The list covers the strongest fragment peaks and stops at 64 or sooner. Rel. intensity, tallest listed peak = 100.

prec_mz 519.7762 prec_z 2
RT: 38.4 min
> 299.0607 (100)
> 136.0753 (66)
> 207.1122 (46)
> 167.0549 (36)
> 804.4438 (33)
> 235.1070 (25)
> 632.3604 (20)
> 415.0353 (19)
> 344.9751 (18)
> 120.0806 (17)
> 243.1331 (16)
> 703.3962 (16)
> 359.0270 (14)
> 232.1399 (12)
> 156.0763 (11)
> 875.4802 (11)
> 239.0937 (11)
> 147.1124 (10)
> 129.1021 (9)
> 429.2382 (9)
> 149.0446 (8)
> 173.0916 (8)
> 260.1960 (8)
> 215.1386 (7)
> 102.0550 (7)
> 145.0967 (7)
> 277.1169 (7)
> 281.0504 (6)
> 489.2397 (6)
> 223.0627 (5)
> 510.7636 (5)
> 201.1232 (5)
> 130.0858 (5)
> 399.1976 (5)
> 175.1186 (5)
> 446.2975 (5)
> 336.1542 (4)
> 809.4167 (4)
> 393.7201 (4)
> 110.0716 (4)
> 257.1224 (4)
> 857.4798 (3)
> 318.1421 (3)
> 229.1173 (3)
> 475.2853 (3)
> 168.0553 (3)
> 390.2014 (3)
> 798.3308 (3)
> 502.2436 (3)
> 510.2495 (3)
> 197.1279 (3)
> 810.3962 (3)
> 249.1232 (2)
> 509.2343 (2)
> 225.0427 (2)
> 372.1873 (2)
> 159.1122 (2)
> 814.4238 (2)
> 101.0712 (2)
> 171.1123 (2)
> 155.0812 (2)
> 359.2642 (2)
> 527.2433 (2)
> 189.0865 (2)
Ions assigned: Imm-E = 102.0550 | y1-H2O = 129.1021 | y1-NH3 = 130.0858 | Imm-Y = 136.0753 | AT-CO internal = 145.0967 | y1 = 147.1124 | AT-H2O internal = 155.0812 | AT internal = 173.0916 | a2 = 207.1122 | b2 = 235.1070 | y2 = 260.1960 | b3-H2O = 318.1421 | b3 = 336.1542 | y3 = 359.2642 | y8-H2O++ = 393.7201 | y9-H2O++ = 429.2382 | y4 = 446.2975 | y6 = 632.3604 | y7 = 703.3962 | y8 = 804.4438 | y9 = 875.4802
Candidate sequences:
1. YATAGESVLK	0.99
Chemical formula: C46H75N11O16
Calculated mass: 1037.5393 Da
Share of listed intensity explained: 44%

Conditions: The sample is from Marchantia polymorpha. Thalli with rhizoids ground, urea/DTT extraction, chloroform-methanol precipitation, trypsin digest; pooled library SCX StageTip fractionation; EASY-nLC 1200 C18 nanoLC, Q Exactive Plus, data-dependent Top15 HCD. The enzyme used for digestion was trypsin. Instrument and fragmentation method: Q Exactive Plus, HCD.